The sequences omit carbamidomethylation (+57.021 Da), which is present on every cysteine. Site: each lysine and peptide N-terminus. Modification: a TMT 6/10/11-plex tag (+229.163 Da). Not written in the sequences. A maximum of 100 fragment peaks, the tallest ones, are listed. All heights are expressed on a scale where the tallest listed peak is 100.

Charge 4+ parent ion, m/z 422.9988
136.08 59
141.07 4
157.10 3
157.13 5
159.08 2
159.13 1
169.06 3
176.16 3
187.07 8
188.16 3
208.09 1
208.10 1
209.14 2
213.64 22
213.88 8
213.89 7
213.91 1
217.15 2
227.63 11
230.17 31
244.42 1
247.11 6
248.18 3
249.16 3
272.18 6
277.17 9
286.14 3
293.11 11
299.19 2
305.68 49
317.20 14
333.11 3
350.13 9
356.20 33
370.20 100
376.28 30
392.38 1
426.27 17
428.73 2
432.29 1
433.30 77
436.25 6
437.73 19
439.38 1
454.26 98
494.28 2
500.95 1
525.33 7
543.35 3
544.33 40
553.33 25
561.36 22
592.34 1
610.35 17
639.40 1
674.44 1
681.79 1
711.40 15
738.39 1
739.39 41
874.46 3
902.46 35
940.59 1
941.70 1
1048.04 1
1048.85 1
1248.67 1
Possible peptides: not identified
Observed mass: 1687.966 Da

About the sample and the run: The peptides come from proteins digested with trypsin. The instrument in this experiment was Q Exactive HF. Processing: isotope clusters collapsed and converted to charge 1; other peaks left as measured.